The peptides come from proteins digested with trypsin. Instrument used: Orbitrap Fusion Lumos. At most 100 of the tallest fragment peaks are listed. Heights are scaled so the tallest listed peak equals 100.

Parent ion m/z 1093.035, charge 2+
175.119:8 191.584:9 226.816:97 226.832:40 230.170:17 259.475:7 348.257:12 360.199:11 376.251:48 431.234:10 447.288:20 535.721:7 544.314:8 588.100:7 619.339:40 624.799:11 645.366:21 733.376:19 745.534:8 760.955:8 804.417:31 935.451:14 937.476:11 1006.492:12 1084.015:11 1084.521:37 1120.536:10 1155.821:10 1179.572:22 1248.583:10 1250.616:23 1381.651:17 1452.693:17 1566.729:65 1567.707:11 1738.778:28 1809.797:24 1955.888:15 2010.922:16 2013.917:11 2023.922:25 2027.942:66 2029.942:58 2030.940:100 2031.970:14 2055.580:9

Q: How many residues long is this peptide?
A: Residues: 18.

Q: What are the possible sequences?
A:
1. [TMTpro]-AAGDNAMANQYETLANAR: 0.99

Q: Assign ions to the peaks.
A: 175.119: y1, 348.257: a1, 360.199: y3, 376.251: b1, 431.234: y4, 447.288: b2, 544.314: y5, 619.339: b4, 645.366: y6, 733.376: b5, 804.417: b6, 935.451: b7, 937.476: y8, 1006.492: b8, 1084.521: p-NH3++, 1120.536: b9, 1179.572: y10, 1248.583: b10, 1250.616: y11, 1381.651: y12, 1452.693: y13, 1566.729: y14, 1738.778: y16

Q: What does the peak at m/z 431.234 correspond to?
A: m/z 431.234 is y4: the last 4 residues (ANAR), charge 1+.

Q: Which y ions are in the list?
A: y1, y3, y4, y5, y6, y8, y10, y11, y12, y13, y14 and y16.

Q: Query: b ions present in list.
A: b1, b2, b4, b5, b6, b7, b8, b9 and b10.